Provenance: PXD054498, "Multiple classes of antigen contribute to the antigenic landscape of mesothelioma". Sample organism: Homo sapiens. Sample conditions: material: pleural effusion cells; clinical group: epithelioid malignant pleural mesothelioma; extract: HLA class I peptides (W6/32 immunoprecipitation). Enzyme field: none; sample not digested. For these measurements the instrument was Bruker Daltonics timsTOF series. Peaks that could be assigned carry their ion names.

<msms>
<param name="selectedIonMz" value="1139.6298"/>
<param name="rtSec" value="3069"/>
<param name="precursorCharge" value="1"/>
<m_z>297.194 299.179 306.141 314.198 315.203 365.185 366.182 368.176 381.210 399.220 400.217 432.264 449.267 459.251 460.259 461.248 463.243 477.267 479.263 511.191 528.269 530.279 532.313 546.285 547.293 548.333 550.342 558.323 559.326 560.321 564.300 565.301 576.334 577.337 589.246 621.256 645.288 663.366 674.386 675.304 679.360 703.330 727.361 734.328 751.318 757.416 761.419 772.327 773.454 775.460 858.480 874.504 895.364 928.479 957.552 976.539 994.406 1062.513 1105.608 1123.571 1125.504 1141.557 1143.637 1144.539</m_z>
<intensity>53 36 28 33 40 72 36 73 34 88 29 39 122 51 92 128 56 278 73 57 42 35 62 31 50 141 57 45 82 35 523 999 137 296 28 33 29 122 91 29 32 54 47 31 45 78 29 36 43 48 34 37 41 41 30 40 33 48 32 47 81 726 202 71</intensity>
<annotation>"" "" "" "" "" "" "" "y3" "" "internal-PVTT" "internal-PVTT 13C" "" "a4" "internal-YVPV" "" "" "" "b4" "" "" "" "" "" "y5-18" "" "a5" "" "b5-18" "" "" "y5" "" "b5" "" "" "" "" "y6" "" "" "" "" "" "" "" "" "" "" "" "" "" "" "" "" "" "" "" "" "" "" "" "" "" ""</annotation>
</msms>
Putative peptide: LVTYVPVTTF, good, 90%
Modified residues: none | Molecular formula: C56H86N10O15 | Matched intensity: 26% | Bond coverage: 3 of 9 | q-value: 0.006 | Species: Homo sapiens | Order taken from the database: L1-Y4, P6-V7, T8-F10